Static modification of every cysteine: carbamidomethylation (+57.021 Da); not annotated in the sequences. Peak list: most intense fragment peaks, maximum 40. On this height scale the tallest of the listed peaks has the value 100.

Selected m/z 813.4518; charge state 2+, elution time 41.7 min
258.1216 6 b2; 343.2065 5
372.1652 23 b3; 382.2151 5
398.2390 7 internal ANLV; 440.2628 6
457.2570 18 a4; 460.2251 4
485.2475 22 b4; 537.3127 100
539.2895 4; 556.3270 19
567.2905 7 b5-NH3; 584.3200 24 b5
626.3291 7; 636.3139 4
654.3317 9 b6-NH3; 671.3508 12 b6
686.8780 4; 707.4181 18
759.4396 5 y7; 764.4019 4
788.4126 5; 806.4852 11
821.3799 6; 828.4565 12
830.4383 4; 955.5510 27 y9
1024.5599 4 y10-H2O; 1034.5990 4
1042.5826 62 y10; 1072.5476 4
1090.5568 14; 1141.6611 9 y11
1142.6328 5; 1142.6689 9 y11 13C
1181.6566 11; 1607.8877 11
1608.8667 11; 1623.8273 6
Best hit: WANLVSPVSGVVLER [very likely]
Modifications: none; Calculated mass: 1624.8937 Da; Precursor error: -2.9 ppm; Share of listed intensity explained: 46%; Bond coverage: 6 of 14; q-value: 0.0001; From protein: Periplasmic multidrug efflux lipoprotein (CCNA_03218, A0A0H3CCK1); Position in protein: 159-173; Protein's organism: Caulobacter vibrioides; Precursor neutral mass: 1624.889 Da
Probable second peptide in the scan: M[Oxidation]LGQFDLVGIPPAPR (2+), giving y3 343.21; y4 440.26; y5 537.31; y7 707.42; y8 806.49; b7 821.38; y10 1034.60; b10 1090.56; y11 1181.66

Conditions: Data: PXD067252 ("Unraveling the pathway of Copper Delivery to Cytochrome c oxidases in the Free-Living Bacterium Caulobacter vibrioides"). Taxon: Caulobacter vibrioides NA1000. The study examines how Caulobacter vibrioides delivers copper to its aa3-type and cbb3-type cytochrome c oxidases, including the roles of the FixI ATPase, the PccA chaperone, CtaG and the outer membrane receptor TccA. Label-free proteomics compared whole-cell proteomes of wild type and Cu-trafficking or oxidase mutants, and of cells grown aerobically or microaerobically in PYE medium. Sample conditions: strain: NA1000; material: whole cells. Cleavage enzyme: trypsin. Measured on timsTOF Pro.